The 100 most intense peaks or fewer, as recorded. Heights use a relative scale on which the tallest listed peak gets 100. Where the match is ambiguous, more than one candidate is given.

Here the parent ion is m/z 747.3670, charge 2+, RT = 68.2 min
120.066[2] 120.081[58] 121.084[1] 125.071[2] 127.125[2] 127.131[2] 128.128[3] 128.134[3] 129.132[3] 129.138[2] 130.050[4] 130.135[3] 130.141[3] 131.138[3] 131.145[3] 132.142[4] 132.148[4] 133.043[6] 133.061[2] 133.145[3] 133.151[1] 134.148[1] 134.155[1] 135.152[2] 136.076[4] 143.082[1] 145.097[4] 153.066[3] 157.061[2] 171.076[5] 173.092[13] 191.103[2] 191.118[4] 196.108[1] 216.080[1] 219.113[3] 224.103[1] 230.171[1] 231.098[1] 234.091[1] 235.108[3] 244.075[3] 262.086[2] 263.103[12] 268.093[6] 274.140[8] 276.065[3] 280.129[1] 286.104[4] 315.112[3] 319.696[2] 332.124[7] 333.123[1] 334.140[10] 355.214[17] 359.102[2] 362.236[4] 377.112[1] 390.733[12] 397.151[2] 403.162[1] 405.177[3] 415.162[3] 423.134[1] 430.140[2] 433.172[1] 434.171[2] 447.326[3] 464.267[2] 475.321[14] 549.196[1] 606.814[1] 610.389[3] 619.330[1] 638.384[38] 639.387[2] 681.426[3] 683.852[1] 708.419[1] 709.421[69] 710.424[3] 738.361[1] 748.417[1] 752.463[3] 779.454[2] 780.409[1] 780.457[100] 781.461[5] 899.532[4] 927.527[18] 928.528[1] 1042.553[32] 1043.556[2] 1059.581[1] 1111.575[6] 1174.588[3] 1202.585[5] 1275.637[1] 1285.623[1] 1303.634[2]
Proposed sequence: (tmtpro)-GLYAAFDC(cam)TAT (near certain, 99%)
Formula: C60[13C]7H101N13[15N]2O21S
Calculated monoisotopic mass: 1492.7193 Da
Precursor mass error: +0.1 ppm
Share of listed intensity explained: 83%
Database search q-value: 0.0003
Observed mass: 1492.719 Da
What each peak is:
120.066,y(1)
191.103,y(2)
362.236,b(1)
475.321,b(2)
638.384,b(3)
709.421,b(4)
780.457,b(5)
927.527,b(6)
1042.553,b(7)
1202.585,b(8)
1303.634,b(9)
173.092,y(2)-H2O
274.140,y(3)-H2O
434.171,y(4)-H2O
549.196,y(5)-H2O
1285.623,b(9)-H2O
447.326,a(2)
610.389,a(3)
681.426,a(4)
752.463,a(5)
899.532,a(6)
1174.588,a(8)
1275.637,a(9)
738.361,p-H2O 2+
143.082,internal AA
191.118,internal AF-CO
219.113,internal AF
234.091,internal C(cam)T-CO
235.108,internal YA
244.075,internal C(cam)T-H2O
262.086,internal C(cam)T
263.103,internal FD
276.065,internal DC(cam)
315.112,internal C(cam)TA-H2O
333.123,internal C(cam)TA
334.140,internal AFD
359.102,internal DC(cam)T-H2O
377.112,internal DC(cam)T
405.177,internal AAFD
423.134,internal FDC(cam)
120.081,F immonium
133.043,C(cam) immonium
136.076,Y immonium
127.125,reporter ion
127.131,reporter ion
128.128,reporter ion
128.134,reporter ion
129.132,reporter ion
129.138,reporter ion
130.135,reporter ion
130.141,reporter ion
131.138,reporter ion
131.145,reporter ion
132.142,reporter ion
132.148,reporter ion
133.145,reporter ion
133.151,reporter ion
134.148,reporter ion
134.155,reporter ion
135.152,reporter ion
121.084,F immonium isotope
639.387,b(3) isotope
710.424,b(4) isotope
781.461,b(5) isotope
928.528,b(6) isotope
1043.556,b(7) isotope

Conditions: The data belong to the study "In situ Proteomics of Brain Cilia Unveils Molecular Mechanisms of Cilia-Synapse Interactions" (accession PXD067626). The sample was prepared from Mus musculus. Sample details: extract: streptavidin-enriched biotinylated proteins; fraction: fraction 5. Proteolysis: trypsin. Fragmentation type: HCD.